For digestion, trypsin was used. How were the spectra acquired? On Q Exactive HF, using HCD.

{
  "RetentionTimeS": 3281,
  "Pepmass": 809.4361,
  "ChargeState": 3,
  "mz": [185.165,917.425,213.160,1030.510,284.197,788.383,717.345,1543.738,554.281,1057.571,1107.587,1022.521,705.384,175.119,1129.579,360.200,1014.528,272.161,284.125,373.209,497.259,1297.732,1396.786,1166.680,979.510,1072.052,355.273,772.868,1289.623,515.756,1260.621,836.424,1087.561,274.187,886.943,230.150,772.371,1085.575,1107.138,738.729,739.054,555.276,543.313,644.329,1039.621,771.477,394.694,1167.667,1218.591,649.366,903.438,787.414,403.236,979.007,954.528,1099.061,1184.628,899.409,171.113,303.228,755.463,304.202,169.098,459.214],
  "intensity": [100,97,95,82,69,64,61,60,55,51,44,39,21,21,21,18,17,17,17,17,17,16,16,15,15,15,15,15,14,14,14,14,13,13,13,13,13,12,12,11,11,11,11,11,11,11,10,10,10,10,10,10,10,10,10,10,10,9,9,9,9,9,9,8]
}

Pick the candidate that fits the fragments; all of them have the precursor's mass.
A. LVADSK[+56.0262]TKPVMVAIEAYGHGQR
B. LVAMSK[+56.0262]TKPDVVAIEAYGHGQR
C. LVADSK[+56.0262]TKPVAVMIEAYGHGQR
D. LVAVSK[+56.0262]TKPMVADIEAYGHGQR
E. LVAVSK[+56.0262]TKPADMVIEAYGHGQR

E, sequence LVAVSK[+56.0262]TKPADMVIEAYGHGQR.

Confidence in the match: strong
Fragment annotation:
175.12 y1
360.20 y3
497.26 y4
554.28 y5
717.35 y6
788.38 y7
394.69 y7²⁺
917.43 y8
459.21 y8²⁺
1030.51 y9
515.76 y9²⁺
1129.58 y10
1260.62 y11
1543.74 y14
772.37 y14²⁺
836.42 y15²⁺
886.94 y16²⁺
979.01 y17²⁺
1022.52 y18²⁺
1072.05 y19²⁺
213.16 b2
284.20 b3
755.46 b7
1166.68 b11
1297.73 b12
649.37 b12²⁺
1396.79 b13
899.41 y8-H2O
1099.06 y20-NH3²⁺
185.17 a2
169.10 internal PA
171.11 internal VA
230.15 internal TK
272.16 internal SK[+56.0262]
284.13 internal PAD
373.21 internal SK[+56.0262]T
772.87 y14²⁺+i
979.51 y17²⁺+i